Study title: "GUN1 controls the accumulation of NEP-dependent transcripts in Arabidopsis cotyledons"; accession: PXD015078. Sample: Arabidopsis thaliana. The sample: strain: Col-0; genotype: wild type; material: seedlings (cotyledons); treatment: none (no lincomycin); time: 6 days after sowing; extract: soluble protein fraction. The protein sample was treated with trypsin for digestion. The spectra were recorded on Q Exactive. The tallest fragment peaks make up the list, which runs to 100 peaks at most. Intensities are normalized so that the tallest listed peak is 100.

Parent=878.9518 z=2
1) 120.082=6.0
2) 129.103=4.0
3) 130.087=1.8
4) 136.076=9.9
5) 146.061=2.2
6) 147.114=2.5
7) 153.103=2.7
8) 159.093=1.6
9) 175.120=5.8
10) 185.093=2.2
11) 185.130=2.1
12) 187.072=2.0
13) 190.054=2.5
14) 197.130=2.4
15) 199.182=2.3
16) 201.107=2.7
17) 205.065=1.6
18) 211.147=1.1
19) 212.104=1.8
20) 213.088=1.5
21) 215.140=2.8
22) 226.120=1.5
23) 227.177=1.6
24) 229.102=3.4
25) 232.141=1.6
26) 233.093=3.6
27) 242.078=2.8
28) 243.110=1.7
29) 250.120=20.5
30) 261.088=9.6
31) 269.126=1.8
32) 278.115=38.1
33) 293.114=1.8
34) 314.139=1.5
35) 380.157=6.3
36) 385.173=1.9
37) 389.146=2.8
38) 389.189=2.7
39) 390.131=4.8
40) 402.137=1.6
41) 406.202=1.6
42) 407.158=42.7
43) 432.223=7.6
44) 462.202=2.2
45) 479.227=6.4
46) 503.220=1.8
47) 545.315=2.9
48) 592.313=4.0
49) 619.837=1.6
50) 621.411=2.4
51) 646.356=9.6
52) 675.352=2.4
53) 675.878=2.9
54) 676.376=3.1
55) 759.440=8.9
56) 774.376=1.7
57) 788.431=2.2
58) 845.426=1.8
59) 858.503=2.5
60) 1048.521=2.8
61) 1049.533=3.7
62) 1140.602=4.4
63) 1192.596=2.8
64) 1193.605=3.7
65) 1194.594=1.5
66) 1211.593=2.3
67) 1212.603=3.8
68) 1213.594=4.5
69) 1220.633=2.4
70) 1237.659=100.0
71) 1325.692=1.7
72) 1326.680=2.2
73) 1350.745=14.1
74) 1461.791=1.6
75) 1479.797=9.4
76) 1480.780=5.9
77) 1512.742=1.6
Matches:
  NYELPD[-18.0106]GQVITIGAER | good
Formula: C77H121N21O26 | Calculated monoisotopic mass: 1755.8792 Da | Precursor mass error: +5.6 ppm | Matched intensity: 75% | Cleavages seen: 10 of 15 | Precursor neutral mass: 1755.889 Da | Order taken from the database: N1-Y2, D6-Q8, G13-E15
Fragment ions: 136.076 [imm Y] | 175.120 [y1] | 197.130 [int. IT-H2O] | 211.147 [int. LP] | 215.140 [int. IT] | 250.120 [a2] | 261.088 [b2-NH3] | 278.115 [b2] | 293.114 [int. YE] | 380.157 [int. PD[-18.0106]GQ] | 389.146 [b3-H2O] | 390.131 [b3-NH3] | 406.202 [int. YEL] | 407.158 [b3] | 432.223 [y4] | 479.227 [int. PD[-18.0106]GQV] | 503.220 [b4-NH3] | 592.313 [int. PD[-18.0106]GQVI] | 646.356 [y6] | 675.878 [y13^2] | 676.376 [y13^2 iso1] | 759.440 [y7] | 858.503 [y8] | 1140.602 [y11] | 1194.594 [b11-H2O] | 1212.603 [b11] | 1220.633 [y12-NH3] | 1237.659 [y12] | 1325.692 [b12] | 1350.745 [y13] | 1461.791 [y14-H2O] | 1479.797 [y14]